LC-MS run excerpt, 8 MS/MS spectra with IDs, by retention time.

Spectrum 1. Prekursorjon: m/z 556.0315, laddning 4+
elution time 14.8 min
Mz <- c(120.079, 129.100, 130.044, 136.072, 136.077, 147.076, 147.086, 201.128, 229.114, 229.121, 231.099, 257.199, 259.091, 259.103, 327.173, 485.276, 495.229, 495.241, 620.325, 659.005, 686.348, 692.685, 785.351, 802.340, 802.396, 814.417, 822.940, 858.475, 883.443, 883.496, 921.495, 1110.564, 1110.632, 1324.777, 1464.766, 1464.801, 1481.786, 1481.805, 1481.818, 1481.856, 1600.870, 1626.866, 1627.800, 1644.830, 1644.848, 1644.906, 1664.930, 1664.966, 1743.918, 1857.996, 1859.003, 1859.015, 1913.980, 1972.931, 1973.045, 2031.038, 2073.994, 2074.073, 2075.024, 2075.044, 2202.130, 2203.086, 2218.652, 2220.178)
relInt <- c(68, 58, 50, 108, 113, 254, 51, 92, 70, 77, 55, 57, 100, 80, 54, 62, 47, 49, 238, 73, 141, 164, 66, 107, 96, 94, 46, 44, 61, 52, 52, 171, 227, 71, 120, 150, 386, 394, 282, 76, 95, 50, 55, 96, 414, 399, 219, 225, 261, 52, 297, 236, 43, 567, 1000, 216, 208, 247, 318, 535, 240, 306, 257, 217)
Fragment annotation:
1644.848 b(14)+
1481.805 b(13)+
2075.024 b(18)+
1859.003 b(16)+
1743.918 b(15)+
147.076 y(1)+
620.325 b(16)+++
1464.766 b(13)-NH3+
136.077 imm(Y)
814.417 b(14)-NH3++
231.099 y(2)-NH3+
1627.800 b(14)-NH3+
327.173 b(6)++
921.495 b(16)-NH3++
147.086 b(3)-H2O++
1626.866 b(14)-H2O+
822.940 b(14)++
Match: RPGRGEPRYIAVEYVDDTQ - 90%
Protein's organism: Homo sapiens

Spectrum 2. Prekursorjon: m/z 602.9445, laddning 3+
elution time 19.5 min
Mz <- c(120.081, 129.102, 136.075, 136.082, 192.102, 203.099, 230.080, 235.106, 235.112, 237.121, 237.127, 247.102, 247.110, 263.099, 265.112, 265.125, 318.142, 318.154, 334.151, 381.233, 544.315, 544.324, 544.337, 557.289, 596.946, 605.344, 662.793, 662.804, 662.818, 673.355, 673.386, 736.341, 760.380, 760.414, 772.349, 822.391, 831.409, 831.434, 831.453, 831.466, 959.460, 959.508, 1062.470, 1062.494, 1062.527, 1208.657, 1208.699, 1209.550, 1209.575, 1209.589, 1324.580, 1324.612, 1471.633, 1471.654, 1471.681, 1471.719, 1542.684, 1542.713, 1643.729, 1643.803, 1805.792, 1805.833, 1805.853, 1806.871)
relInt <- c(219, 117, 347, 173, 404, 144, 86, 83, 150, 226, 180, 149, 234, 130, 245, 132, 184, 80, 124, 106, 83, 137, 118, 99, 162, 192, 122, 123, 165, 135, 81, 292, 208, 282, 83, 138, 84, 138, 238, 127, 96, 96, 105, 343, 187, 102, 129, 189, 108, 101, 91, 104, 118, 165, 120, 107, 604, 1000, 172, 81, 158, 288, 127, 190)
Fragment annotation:
1542.713 y(14)+
136.075 imm(Y)
1062.494 y(10)+
736.341 y(13)++
265.112 b(2)+
247.110 b(2)-H2O+
237.121 a(2)+
120.081 imm(F)
760.380 y(7)+
318.142 b(3)-H2O+
1643.729 y(15)+
1471.654 y(13)+
596.946 precursor-H2O+++
203.099 y(2)+
831.434 y(8)+
822.391 y(15)++
544.324 y(5)+
673.355 y(6)+
263.099 internal FD
662.804 y(12)++
1209.575 y(11)+
959.508 y(9)+
1324.580 y(12)+
235.106 internal FD-CO
Match: YTAFDFCQASEGKRPS - 99%
Protein's organism: Homo sapiens

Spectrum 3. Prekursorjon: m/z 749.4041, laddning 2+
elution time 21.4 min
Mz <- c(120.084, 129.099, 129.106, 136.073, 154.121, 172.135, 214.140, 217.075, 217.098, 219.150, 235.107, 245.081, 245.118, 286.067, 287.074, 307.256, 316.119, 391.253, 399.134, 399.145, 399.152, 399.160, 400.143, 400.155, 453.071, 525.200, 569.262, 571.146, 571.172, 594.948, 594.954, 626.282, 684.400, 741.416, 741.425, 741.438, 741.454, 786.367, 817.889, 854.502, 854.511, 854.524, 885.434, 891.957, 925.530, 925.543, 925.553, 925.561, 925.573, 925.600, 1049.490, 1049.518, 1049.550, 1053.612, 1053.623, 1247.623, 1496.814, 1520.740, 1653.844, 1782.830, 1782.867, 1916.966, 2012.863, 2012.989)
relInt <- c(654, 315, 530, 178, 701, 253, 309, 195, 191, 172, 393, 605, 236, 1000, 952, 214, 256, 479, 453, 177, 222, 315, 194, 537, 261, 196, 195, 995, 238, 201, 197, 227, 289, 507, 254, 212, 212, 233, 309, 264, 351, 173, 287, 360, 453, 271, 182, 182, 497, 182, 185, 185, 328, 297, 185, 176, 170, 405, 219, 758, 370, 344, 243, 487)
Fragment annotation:
245.081 b(2)+
854.511 y(8)+
684.400 y(6)+
925.543 y(9)+
316.119 b(3)+
741.425 y(7)+
626.282 b(6)-H2O+
217.075 a(2)+
1053.623 y(10)+
Match: DEAEKALGPLLARD - 90%
Protein's organism: Homo sapiens

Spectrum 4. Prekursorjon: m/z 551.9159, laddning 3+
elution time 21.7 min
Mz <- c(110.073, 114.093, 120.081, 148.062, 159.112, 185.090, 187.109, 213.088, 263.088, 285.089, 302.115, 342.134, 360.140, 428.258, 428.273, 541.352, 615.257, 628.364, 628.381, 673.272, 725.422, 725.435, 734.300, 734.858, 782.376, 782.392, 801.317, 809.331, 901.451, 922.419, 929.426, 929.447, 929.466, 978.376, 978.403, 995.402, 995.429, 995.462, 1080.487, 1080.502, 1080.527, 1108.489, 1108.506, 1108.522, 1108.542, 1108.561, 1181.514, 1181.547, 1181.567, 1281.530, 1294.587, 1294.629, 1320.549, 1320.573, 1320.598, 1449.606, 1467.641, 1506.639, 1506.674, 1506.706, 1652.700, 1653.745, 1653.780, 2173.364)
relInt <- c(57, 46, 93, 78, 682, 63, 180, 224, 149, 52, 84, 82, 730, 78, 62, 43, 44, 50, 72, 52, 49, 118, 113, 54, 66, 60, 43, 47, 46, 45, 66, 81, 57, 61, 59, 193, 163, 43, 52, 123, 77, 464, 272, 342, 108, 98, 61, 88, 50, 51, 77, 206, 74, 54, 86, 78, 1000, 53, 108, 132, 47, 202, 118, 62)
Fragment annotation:
1467.641 y(12)+
360.140 y(3)+
159.112 a(2)+
213.088 internal PD
1653.745 precursor+
187.109 b(2)+
263.088 y(2)+
734.300 y(12)++
1506.674 b(13)+
302.115 internal WD
342.134 y(3)-H2O+
148.062 y(1)+
1449.606 y(12)-H2O+
1294.587 b(11)+
185.090 internal PD-CO
1181.514 b(10)+
110.073 imm(H)
1281.530 y(11)+
Match: SVWDYAHQHGIPDE - 90%
Protein's organism: Homo sapiens

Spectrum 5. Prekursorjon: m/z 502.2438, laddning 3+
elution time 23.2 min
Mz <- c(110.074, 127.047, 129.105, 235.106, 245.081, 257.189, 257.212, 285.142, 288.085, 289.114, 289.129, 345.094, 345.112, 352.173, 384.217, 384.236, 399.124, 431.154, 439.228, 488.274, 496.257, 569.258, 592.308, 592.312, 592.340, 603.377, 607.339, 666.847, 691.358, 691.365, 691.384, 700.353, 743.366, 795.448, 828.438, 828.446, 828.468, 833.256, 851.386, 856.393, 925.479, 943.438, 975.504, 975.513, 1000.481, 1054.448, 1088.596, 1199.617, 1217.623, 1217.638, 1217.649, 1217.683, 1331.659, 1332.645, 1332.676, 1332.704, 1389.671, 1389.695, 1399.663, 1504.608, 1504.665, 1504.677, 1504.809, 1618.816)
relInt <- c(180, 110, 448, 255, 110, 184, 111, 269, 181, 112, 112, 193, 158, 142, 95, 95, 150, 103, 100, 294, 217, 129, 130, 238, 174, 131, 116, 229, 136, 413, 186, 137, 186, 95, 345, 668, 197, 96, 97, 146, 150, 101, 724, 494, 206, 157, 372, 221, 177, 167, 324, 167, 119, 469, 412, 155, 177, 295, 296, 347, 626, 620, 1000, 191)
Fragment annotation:
975.504 y(8)+
129.105 y(1)-H2O+
1332.676 y(11)+
1088.596 y(9)+
828.438 y(7)+
1389.695 y(12)+
488.274 y(8)++
592.312 y(5)+
666.847 y(11)++
1199.617 y(10)-H2O+
496.257 precursor-H2O+++
691.384 y(6)+
288.085 b(3)+
110.074 imm(H)
1217.638 y(10)+
399.124 b(4)-H2O+
Match: DGDEIFHVDMAKK - 99%
Protein's organism: Homo sapiens

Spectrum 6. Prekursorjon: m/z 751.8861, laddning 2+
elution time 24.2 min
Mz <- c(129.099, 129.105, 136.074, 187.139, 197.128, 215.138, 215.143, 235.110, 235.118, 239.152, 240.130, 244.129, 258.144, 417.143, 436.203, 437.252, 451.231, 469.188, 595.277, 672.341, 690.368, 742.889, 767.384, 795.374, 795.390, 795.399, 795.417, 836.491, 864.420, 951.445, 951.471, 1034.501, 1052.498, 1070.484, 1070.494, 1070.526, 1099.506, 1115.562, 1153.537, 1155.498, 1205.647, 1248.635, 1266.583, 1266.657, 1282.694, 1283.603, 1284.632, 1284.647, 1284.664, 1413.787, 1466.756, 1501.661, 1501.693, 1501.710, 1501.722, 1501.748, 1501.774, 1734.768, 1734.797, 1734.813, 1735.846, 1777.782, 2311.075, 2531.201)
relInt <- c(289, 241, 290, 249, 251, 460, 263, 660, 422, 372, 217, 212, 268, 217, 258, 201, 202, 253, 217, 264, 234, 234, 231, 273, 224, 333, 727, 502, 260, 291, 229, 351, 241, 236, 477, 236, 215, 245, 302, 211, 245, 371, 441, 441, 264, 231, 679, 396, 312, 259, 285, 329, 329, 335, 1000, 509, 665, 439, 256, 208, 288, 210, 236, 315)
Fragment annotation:
1284.632 b(12)+
1070.494 b(10)+
951.445 b(9)-H2O+
136.074 imm(Y)
864.420 b(8)-H2O+
1052.498 b(10)-H2O+
690.368 y(7)-H2O+
767.384 a(7)+
795.390 b(7)+
595.277 b(5)+
244.129 b(2)+
Match: KDSTYSLSSTLTLS - 90%

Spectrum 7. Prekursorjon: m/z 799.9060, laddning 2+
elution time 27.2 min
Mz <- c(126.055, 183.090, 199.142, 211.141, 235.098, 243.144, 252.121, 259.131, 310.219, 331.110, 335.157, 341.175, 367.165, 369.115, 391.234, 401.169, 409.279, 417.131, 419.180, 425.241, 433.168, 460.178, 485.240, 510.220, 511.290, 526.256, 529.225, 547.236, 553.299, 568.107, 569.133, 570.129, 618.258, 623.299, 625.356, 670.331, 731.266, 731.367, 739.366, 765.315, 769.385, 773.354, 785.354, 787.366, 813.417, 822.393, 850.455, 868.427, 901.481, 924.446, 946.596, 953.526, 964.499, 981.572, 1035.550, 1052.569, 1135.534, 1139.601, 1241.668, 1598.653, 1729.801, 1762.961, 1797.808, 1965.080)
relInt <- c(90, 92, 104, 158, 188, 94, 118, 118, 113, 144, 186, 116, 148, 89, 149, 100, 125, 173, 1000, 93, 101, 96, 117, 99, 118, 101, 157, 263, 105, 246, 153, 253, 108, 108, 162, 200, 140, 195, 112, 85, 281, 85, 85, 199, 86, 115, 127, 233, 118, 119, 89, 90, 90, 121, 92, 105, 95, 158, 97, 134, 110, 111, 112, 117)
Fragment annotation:
419.180 y(4)+
769.385 b(7)+
547.236 y(5)+
868.427 b(8)+
670.331 b(6)+
731.367 y(7)+
235.098 y(2)+
1139.601 y(11)+
529.225 y(5)-H2O+
850.455 b(8)-H2O+
409.279 internal PLVV
310.219 internal PLV
618.258 y(6)+
1052.569 b(10)+
401.169 y(4)-H2O+
460.178 b(4)+
1035.550 b(10)-NH3+
964.499 b(9)-NH3+
813.417 y(8)-NH3+
Match: DTNEPLVVIAQPSSE - 99%
Protein's organism: Homo sapiens

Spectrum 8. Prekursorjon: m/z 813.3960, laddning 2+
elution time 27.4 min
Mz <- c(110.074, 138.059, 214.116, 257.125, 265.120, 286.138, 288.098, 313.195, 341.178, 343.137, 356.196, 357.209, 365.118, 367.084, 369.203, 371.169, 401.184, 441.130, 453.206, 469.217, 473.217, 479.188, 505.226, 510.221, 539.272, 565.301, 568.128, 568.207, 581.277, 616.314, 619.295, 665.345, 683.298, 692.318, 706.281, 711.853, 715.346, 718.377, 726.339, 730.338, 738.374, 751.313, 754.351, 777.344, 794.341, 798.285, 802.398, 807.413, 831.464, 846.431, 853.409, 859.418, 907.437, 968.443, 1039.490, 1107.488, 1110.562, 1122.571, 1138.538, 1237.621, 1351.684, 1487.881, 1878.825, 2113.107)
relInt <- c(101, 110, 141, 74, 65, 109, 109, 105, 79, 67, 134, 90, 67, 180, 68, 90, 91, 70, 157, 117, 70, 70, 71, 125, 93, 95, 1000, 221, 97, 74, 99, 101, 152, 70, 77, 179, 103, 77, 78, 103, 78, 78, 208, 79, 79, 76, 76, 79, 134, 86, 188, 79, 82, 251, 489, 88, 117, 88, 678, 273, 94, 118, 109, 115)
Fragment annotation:
1138.538 b(11)+
1039.490 b(10)+
1237.621 b(12)+
968.443 b(9)+
754.351 b(7)+
853.409 b(8)+
711.853 b(14)++
683.298 b(6)+
356.196 internal VNAA
1110.562 a(11)+
286.138 internal AVD
313.195 internal VVN
110.074 imm(H)
619.295 b(12)++
1351.684 b(13)+
371.169 y(4)-H2O+
738.374 b(15)-H2O++
726.339 a(7)+
257.125 y(3)-H2O+
Match: DDLTTHAVDAVVNAAN - 99%
Protein's organism: Homo sapiens

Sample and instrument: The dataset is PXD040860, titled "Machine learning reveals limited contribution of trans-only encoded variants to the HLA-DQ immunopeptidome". The sample was prepared from Homo sapiens. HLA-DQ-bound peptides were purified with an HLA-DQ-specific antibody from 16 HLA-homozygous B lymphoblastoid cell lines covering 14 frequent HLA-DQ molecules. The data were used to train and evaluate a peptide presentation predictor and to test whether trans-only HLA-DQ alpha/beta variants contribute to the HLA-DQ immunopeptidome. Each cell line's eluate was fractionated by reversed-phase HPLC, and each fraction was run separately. HLA-DQ affinity purification with SPVL3 antibody from cell pellets, acid elution, offline C18 RP-HPLC fractionation at pH 2 (2-min fractions), with iRT peptides added; nanoLC C18 gradient, TripleTOF 5600, positive mode IDA with CID. Experimental condition: run type: fraction series; strain: IHW09075; material: HLA-homozygous B lymphoblastoid cells; medium: RPMI with 15% fetal bovine serum and sodium pyruvate; extract: HLA-DQ-bound peptides (SPVL3 antibody affinity eluate); fraction: RP-HPLC fraction 21. The spectra come from peptides that were not subjected to protease digestion. These spectra were measured on TripleTOF 5600.